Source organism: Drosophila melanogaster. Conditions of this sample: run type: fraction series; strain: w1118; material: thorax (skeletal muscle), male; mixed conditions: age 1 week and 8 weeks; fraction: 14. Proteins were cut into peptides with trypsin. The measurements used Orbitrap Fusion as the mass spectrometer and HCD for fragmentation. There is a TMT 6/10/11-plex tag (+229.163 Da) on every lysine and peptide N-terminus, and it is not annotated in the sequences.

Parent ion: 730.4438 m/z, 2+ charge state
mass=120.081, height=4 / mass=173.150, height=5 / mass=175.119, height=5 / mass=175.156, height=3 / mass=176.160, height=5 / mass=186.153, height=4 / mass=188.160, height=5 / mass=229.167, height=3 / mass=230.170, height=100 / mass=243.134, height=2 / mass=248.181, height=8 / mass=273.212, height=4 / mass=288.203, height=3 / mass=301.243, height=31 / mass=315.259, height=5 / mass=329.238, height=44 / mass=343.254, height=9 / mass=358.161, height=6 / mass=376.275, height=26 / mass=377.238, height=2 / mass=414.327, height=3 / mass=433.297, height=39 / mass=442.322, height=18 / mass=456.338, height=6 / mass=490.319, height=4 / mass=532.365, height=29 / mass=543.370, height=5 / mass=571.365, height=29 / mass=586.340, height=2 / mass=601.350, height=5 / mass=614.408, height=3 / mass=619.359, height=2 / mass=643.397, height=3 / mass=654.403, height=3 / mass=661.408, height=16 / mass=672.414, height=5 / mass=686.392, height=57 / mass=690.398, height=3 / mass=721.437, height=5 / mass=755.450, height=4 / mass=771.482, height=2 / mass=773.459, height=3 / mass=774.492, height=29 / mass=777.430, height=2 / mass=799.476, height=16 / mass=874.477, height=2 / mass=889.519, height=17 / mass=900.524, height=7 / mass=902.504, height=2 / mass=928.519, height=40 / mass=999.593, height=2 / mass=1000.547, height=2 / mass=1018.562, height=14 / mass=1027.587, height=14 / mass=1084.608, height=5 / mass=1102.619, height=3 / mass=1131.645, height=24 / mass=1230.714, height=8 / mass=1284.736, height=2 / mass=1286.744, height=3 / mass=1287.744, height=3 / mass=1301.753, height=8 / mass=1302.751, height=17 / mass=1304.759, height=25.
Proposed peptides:
  VLEDLEVGK - 0.99
Mods: only the fixed ones
Elemental formula: C60[13C]8H116N12[15N]2O20
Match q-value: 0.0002
Source protein: Probable cytochrome P450 4s3 (Cyp4s3, Q9VXY0)
Taxon: Drosophila melanogaster
Order not shown by the fragments: none
Peak annotations:
230.170 → cleaved tag
243.134 → int. LE
301.243 → a1
329.238 → b1
358.161 → int. LED
376.275 → y1
414.327 → a2
433.297 → y2
442.322 → b2
532.365 → y3
543.370 → a3
571.365 → b3
643.397 → y4-H2O
661.408 → y4
686.392 → b4
721.437 → parent-H2O 2+
771.482 → a5
774.492 → y5
799.476 → b5
889.519 → y6
900.524 → a6
928.519 → b6
999.593 → a7
1000.547 → y7-H2O
1018.562 → y7
1027.587 → b7
1084.608 → b8
1131.645 → y8